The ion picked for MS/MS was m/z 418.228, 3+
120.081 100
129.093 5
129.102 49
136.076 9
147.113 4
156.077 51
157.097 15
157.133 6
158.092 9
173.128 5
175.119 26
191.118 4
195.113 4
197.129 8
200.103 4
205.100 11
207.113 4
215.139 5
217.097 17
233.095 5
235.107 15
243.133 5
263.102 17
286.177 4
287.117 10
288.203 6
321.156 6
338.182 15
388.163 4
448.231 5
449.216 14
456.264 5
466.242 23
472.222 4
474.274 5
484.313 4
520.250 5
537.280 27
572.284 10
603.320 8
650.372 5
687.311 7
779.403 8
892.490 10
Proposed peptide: TMKLELAQYR, confident, 99%
Modified residues: none | Chemical formula: C55H93N15O16S | Monoisotopic mass: 1251.6645 Da | Matched intensity: 35% | Cleavages seen: 8 of 9 | Termini: one end was not made by the enzyme
Annotation: 136.08 immonium Y; 158.09 y1-NH3; 175.12 y1; 205.10 a2; 233.10 b2; 321.16 y2-NH3; 338.18 y2; 448.23 y3-H2O; 449.22 y3-NH3; 456.26 b4-H2O; 466.24 y3; 474.27 b4; 484.31 int(KLEL); 520.25 y4-NH3; 537.28 y4; 603.32 b5; 779.40 y6; 892.49 y7

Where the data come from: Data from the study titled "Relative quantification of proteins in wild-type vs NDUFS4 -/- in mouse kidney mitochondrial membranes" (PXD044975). The sample originates from Mus musculus. The study examines how loss of complex I subunit NDUFS4, in a mouse model of Leigh syndrome, affects complex I structure, assembly and function. This dataset gives label-free relative quantification of proteins in kidney mitochondrial membranes from wild-type and ndufs4 knockout littermates, with repeated injections of one sample per genotype. Kidney mitochondrial membranes (20 µg) digested with trypsin in 0.5% deoxycholate for 48 h; deoxycholate removed by ethyl acetate extraction; nano C18 reverse-phase LC, 84 min gradient; Q Exactive Plus, HCD top-10 DDA, label-free. Sample details: material: kidney mitochondrial membranes; genotype: wild type; health: healthy; time: age 4-5 weeks. Protease for the digest: trypsin. Which fragmentation method? HCD.